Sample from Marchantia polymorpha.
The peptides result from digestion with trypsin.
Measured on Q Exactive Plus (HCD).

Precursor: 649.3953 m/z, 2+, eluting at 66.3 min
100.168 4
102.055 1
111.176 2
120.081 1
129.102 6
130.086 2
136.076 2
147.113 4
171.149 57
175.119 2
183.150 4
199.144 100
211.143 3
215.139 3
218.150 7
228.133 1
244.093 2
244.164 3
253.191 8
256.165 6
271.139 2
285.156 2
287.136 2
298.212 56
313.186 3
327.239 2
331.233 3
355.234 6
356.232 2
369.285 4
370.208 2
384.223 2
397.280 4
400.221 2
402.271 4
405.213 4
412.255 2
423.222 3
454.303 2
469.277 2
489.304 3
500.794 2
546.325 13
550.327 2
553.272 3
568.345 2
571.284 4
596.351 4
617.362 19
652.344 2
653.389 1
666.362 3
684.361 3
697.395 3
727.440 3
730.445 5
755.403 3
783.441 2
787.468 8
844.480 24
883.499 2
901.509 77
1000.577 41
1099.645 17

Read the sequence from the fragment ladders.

The precursor m/z of 649.3953 at charge 2+ translates to a neutral mass of 1296.776 Da.

Starting from water plus a proton (19.018), the y series reads from the C-terminus:
y1 147.113: +128.095 = K
y2 218.150: +71.037 = A
y3 331.233: +113.083 = L/I
y4 402.271: +71.038 = A
y5 489.304: +87.033 = S
y6 546.325: +57.021 = G
y7 617.362: +71.037 = A
y8 730.445: +113.083 = L/I
y9 787.468: +57.023 = G
y10 844.480: +57.012 = G
y11 901.509: +57.029 = G
y12 1000.577: +99.068 = V
y13 1099.645: +99.068 = V
Delta (MH+ - last y): 198.14 = possibly V + V

b ladder as read from the N-terminus, with a proton (1.007) as the base:
b2 199.144: +198.137 = possibly V + V
b3 298.212: +99.068 = V
b4 397.280: +99.068 = V
b5 454.303: +57.023 = G
b? 568.345: +114.042 = possibly N, or G + G

From these steps alone: [198.137 Da]VVGGGLAGSALAK. I and L are not distinguished.

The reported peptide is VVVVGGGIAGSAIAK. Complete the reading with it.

198.137 = VV (calculated 198.137)
The whole peptide comes to 1296.777 Da, against 1296.776 measured.

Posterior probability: 99%
Marked peaks:
- y1, 147.113
- y2, 218.150
- y3, 331.233
- y4, 402.271
- y5, 489.304
- y6, 546.325
- y7, 617.362
- y8, 730.445
- y9, 787.468
- y10, 844.480
- y11, 901.509
- y12, 1000.577
- y12^2, 500.794
- y13, 1099.645
- y13^2, 550.327
- b2, 199.144
- b3, 298.212
- b4, 397.280
- b5, 454.303
- b7, 568.345
- y1-H2O, 129.102
- y1-NH3, 130.086
- y11-H2O, 883.499
- a2, 171.149
- a4, 369.285
- int GGI, 228.133
- int VVG, 256.165
- int VGGG, 271.139
- int GGGI, 285.156
- int AGSA, 287.136
- int VVGG, 313.186
- int VVVG, 355.234